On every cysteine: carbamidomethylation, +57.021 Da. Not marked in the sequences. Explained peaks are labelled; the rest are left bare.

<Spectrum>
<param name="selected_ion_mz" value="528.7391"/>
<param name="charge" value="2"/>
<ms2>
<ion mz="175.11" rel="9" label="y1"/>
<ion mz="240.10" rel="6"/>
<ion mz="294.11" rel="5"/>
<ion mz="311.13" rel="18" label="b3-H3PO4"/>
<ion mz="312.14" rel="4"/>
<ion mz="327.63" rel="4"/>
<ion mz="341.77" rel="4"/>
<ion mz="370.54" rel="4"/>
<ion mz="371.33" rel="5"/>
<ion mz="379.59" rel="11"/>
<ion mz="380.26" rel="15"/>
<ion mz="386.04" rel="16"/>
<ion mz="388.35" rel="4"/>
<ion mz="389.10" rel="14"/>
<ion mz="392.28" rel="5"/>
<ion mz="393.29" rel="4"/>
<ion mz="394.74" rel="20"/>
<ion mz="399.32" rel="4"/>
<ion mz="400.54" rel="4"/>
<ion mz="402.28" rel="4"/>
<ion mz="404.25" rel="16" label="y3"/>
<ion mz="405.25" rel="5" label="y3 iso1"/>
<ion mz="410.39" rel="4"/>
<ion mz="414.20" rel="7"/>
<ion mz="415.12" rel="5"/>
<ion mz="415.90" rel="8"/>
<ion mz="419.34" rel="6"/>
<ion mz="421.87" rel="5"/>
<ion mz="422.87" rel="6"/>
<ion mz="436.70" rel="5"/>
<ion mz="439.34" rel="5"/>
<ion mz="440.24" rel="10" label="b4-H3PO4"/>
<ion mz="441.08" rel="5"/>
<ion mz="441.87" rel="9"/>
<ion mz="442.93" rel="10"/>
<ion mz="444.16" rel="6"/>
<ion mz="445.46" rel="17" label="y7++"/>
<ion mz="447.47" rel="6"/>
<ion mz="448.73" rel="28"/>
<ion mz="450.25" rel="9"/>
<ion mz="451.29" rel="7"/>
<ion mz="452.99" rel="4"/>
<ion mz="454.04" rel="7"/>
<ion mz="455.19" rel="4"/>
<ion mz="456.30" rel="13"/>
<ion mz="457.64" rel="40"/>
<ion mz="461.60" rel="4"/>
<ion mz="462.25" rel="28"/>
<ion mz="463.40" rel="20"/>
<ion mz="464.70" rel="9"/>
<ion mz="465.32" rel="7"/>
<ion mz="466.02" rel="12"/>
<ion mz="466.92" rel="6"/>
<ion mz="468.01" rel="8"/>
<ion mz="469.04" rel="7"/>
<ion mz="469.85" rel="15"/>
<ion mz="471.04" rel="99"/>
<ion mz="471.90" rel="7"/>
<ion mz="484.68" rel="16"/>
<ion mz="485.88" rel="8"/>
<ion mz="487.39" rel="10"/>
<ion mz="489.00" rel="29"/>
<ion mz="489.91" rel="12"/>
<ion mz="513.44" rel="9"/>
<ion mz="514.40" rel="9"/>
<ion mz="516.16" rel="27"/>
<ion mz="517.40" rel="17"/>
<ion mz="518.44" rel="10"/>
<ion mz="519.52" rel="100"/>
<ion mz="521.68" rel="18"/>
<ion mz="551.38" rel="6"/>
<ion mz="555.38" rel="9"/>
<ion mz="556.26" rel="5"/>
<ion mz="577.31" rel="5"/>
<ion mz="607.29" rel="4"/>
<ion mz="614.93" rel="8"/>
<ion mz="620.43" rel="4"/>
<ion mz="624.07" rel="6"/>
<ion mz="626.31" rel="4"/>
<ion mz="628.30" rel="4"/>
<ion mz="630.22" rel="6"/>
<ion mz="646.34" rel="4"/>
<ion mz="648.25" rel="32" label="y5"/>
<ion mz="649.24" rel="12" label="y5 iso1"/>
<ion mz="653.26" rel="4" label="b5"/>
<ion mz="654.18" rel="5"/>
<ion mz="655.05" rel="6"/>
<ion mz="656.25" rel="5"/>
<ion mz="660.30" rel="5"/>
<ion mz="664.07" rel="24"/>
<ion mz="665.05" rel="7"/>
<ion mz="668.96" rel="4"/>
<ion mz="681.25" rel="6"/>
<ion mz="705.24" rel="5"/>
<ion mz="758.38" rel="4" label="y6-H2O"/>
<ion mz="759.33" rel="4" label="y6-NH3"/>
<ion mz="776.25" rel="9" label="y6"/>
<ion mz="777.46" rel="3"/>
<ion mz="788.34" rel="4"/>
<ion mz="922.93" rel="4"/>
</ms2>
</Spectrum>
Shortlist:
* S(ph)IQEDTKR, confident, 99%
Chemical formula: C39H70N13O19P
Theoretical neutral mass: 1055.4649 Da
Precursor error: -1.1 ppm
Bond coverage: 5 of 7
Protein: EH domain-binding protein 1 (Ehbp1, Q69ZW3)
Location: 1038-1045
Taxon: Mus musculus
Residues the ladder does not order: E4-D5, T6-K7

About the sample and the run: Origin (species): Mus musculus. Sample details: strain: JAWS II; extract: TiO2 phosphopeptide enrichment. Mass spectrometer used: LTQ Orbitrap Elite. Fragment m/z values are accurate only to about 0.5.